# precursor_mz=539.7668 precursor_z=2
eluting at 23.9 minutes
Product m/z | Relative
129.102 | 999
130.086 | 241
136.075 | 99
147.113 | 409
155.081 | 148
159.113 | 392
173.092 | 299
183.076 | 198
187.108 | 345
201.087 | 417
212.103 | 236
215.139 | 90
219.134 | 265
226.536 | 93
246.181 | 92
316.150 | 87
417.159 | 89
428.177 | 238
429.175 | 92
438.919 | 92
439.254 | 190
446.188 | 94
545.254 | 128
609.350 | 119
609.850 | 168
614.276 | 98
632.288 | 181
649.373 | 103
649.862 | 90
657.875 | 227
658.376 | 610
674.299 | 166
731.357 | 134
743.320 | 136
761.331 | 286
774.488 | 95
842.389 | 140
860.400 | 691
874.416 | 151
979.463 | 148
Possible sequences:
#1 VSDDKSVEIS, probability 0.99
Modified residues: none | Calculated mass: 1077.5190 Da | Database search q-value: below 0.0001 | Observed mass: 1077.519 Da | Residues the ladder does not order: I9-S10
Labelled peaks: 159.113: a2; 187.108: b2; 219.134: y2; 316.150: int SVE; 417.159: b4; 446.188: int SDDK; 545.254: b5; 614.276: b6-H2O; 632.288: b6; 731.357: b7; 842.389: b8-H2O; 860.400: b8; 874.416: y8-H2O; 979.463: y9

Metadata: Sample from Fervidobacterium pennivorans DSM 9078. Conditions of this sample: strain: DSM 9078; genome: CP003260. Protease for the digest: trypsin. Mass spectrometer: Orbitrap Exploris 480.